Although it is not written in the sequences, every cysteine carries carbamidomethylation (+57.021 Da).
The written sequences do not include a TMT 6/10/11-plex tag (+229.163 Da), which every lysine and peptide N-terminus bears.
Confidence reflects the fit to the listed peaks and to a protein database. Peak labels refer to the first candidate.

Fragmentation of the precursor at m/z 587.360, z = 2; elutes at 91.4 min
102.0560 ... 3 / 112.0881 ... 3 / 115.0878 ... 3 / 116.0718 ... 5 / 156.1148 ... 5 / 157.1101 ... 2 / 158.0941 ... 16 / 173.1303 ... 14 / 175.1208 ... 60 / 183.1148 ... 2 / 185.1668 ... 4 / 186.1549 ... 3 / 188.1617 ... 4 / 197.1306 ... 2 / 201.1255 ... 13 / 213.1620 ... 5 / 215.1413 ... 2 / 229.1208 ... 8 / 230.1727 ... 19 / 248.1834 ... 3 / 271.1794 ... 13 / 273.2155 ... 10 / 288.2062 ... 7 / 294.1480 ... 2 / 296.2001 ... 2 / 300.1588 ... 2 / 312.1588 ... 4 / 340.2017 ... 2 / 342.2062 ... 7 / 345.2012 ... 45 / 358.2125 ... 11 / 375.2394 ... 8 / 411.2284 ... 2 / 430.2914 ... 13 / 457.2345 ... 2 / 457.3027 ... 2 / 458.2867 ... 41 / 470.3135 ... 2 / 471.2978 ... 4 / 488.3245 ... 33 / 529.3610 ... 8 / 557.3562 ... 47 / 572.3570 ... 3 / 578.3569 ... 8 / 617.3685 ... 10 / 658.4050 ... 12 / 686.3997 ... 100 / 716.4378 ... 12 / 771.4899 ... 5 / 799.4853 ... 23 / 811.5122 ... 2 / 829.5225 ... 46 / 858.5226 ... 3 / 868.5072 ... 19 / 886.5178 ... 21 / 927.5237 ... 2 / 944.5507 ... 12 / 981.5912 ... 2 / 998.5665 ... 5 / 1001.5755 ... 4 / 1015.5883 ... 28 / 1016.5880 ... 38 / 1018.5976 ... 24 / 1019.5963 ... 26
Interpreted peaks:
175.12  y1 +R
288.21  y2 +L
375.24  y3 +S
488.32  y4 +I
617.37  y5 +E
716.44  y6 +V
829.52  y7 +L
345.20  b1 +D
458.29  b2 +L
557.36  b3 +V
686.40  b4 +E
799.49  b5 +I
886.52  b6 +S
157.11  y1-H2O
158.09  y1-NH3
271.18  y2-NH3
358.21  y3-NH3
470.31  y4-H2O
471.30  y4-NH3
811.51  y7-H2O
868.51  b6-H2O
981.59  b7-H2O
430.29  a2
529.36  a3
658.41  a4
771.49  a5
858.52  a6
578.36  p-H2O++
173.13  internal IS-CO
183.11  internal IS-H2O
185.17  internal LV-CO
201.13  internal IS
213.16  internal LV
229.12  internal VE
342.21  internal LVE
102.06  imm(E)
112.09  imm(R-NH3)
230.17  intact tag
Sequence: DLVEISLR, 99%
Molecular formula: C49[13C]4H93N12[15N]O16
Calculated monoisotopic mass: 1172.6968 Da
Intensity explained: 77%
Bond coverage: 7 of 7
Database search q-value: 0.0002
Taxon: Desulfitobacterium hafniense
Residues the ladder does not order: none

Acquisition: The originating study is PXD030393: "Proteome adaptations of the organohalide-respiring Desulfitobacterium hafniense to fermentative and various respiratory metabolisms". Sample organism: Desulfitobacterium hafniense DCB-2. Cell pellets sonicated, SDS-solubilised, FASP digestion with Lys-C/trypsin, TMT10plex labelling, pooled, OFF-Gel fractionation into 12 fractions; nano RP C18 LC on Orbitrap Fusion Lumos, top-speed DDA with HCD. Sample details: strain: DCB-2; material: cells; extract: OFF-Gel peptide fraction; fraction: 01. Protein digestion was performed with trypsin. Note that the data were acquired on Orbitrap Fusion Lumos with HCD fragmentation.